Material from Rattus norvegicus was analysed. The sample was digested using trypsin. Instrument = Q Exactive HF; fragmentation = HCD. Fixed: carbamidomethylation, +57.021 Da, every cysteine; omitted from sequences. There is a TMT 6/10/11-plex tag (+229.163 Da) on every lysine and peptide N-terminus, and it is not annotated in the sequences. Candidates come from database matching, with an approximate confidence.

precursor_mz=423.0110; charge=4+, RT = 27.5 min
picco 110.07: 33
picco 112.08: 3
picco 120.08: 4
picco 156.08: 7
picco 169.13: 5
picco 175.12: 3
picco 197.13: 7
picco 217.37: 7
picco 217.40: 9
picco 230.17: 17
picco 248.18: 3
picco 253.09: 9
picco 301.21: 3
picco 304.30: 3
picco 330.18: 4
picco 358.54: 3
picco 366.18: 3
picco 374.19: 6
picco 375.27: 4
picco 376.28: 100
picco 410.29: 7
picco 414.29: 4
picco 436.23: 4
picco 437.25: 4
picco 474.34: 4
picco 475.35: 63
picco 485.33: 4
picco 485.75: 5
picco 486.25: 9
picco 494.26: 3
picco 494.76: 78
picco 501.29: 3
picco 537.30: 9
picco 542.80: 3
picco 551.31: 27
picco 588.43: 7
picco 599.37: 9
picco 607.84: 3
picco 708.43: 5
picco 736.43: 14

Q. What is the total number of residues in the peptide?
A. It contains 11 residues.

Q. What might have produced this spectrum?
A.
#1 ALANHHDLLVK: 99%

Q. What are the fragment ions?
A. imm(H) at 110.07, intact tag at 230.17, int HD at 253.09, b1 at 301.21, b7^3 at 330.18, int HDL at 366.18, y1 at 376.28, b2 at 414.29, int LANH at 436.23, b6^2 at 437.25, y2 at 475.35, b3 at 485.33, b7-18^2 at 485.75, b7-17^2 at 486.25, b7^2 at 494.76, b8-17^2 at 542.80, b8^2 at 551.31, y3 at 588.43, b4 at 599.37, b9^2 at 607.84, a5 at 708.43, b5 at 736.43

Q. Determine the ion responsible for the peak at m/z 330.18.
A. The peak at m/z 330.18 is assigned to b7^3, which represents the first 7 residues (ALANHHD), charge 3+.

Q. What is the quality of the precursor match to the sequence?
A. That is an error of +0.6 ppm, since the calculated m/z is 423.0108.

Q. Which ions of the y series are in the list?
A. y1, y2 and y3.